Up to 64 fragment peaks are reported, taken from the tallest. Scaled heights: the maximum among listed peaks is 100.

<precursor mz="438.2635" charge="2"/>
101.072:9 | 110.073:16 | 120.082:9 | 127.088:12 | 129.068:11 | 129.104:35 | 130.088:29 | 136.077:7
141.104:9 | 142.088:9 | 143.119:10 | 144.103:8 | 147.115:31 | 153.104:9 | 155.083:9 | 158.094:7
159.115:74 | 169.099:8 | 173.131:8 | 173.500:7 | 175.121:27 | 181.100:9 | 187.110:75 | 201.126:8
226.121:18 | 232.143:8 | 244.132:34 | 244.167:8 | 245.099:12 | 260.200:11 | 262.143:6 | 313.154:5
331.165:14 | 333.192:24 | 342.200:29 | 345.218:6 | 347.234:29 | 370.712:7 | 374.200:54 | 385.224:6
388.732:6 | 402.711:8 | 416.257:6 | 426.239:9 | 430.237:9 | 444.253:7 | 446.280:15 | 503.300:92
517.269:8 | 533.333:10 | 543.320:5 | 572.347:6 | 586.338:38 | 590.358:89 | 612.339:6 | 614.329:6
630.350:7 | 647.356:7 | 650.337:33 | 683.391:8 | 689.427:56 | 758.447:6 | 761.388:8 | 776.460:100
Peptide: VSVGK(cm)SLK
Reliability: likely, 75%
Lower-ranked matches: -
Precursor neutral mass: 874.512 Da
Annotation: 776.46: y7 | 590.36: y5 | 187.11: b2 | 159.12: a2 | 689.43: y6 | 129.10: y1-H2O | 244.13: internal-GK(cm) | 147.12: y1 | 347.23: y3 | 130.09: y1-NH3 | 331.17: internal-GK(cm)S | 260.20: y2 | 533.33: y4 | 430.24: internal-SVGK(cm) | 169.10: b2-H2O | 173.13: internal-SL-CO | 201.13: internal-SL | 444.25: internal-GK(cm)SL | 345.22: y6^2 | 572.35: y5-H2O | 388.73: y7^2 | 758.45: y7-H2O | 313.15: internal-GK(cm)S-H2O

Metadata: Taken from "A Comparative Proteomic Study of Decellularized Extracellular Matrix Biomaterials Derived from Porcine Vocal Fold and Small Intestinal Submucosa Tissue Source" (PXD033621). The origin of the sample is Sus scrofa. Experimental condition: material: small intestinal submucosa; treatment: decellularized (commercial). Digestion: trypsin. Analysis was carried out on Orbitrap Fusion.